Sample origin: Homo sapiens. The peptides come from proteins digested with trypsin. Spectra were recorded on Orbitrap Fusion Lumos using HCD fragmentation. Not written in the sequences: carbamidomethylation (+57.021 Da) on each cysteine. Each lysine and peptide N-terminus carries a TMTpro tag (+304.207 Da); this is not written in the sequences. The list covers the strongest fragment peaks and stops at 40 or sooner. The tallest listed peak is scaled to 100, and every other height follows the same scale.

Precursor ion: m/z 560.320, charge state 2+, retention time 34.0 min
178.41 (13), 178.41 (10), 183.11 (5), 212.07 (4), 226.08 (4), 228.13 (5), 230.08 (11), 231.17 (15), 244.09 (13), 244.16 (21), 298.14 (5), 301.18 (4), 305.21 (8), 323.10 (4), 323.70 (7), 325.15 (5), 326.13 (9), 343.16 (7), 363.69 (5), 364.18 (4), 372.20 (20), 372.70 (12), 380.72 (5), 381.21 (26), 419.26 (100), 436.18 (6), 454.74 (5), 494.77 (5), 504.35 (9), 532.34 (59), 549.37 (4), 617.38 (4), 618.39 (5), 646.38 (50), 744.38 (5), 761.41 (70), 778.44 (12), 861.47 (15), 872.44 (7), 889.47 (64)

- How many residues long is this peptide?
  Residues: 7.

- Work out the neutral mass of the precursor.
  The neutral mass is 1118.625 Da, from (m/z − 1.00728) × 2.

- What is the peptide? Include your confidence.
  NLNDQVL (0.95)

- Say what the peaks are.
  228.13 [int. LN] | 230.08 [int. ND] | 231.17 [y2] | 244.09 [int. DQ] | 305.21 [whole tag] | 343.16 [int. LND] | 419.26 [b1] | 504.35 [a2] | 532.34 [b2] | 618.39 [a3] | 646.38 [b3] | 744.38 [b4-NH3] | 761.41 [b4] | 861.47 [a5] | 872.44 [b5-NH3] | 889.47 [b5]